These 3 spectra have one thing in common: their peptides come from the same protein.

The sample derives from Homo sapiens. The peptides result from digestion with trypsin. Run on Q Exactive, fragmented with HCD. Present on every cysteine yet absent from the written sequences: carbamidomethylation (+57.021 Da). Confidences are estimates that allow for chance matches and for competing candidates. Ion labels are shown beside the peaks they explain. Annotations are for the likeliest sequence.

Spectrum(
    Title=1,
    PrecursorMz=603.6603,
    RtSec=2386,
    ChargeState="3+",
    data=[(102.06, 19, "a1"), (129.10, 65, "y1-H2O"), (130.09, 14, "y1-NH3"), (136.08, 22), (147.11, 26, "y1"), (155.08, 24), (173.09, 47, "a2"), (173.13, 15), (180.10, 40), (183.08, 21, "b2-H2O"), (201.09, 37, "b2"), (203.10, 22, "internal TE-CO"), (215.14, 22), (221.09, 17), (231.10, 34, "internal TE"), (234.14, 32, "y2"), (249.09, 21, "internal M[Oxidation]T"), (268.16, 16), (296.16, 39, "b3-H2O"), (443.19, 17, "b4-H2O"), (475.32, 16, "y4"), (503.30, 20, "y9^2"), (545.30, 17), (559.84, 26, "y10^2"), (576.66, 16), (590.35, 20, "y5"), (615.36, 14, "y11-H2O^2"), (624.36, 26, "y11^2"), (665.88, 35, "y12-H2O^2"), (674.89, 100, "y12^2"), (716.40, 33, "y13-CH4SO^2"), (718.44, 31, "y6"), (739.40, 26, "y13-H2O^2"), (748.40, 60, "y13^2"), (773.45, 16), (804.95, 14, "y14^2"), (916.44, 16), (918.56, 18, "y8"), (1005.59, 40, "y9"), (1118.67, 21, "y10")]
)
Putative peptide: EALM[Oxidation]TELSTVKDKLSK
Probability correct: 0.99
Could also be: -

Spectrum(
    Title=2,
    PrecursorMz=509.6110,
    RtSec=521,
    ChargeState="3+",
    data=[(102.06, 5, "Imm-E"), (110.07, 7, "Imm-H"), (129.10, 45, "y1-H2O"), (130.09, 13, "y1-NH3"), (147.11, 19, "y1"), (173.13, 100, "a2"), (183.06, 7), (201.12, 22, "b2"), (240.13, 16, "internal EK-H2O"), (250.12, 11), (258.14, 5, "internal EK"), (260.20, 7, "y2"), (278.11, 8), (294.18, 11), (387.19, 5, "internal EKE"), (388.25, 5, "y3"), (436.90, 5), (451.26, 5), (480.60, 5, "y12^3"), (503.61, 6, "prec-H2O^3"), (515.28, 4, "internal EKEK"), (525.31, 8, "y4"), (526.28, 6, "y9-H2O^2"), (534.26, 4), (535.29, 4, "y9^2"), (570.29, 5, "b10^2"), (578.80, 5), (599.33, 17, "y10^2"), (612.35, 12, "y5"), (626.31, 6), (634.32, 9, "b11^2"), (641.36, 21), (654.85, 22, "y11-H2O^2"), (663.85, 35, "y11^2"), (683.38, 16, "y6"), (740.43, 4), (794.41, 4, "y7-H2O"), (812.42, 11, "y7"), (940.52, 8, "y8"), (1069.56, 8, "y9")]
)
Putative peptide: SLEKEKEASHQLK
Probability correct: 0.99
Could also be: -

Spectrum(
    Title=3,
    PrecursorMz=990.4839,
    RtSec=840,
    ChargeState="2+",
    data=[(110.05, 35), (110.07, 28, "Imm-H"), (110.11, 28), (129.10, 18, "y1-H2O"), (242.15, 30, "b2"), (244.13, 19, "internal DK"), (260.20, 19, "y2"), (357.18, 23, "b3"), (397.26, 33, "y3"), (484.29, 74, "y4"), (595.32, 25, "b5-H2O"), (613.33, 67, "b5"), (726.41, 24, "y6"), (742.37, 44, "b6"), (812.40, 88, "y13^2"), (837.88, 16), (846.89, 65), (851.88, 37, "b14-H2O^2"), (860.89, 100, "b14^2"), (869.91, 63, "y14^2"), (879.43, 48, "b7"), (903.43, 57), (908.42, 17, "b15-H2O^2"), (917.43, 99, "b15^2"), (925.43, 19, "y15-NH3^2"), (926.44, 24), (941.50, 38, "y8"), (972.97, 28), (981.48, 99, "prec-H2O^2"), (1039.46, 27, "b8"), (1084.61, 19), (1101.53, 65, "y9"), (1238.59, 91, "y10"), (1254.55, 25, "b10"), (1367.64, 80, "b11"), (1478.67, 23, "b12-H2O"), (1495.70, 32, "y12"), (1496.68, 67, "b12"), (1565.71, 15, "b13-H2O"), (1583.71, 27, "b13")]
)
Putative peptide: LQDKQEHCSQLESHLK
Probability correct: 0.99
Could also be: -

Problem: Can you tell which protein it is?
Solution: Early endosome antigen 1 (EEA1, Q15075).

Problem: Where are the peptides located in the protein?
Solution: LQDKQEHCSQLESHLK (697-712), EALMTELSTVKDKLSK (849-864), SLEKEKEASHQLK (918-930).

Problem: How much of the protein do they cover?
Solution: That is 45 of 1411 residues, so 3%.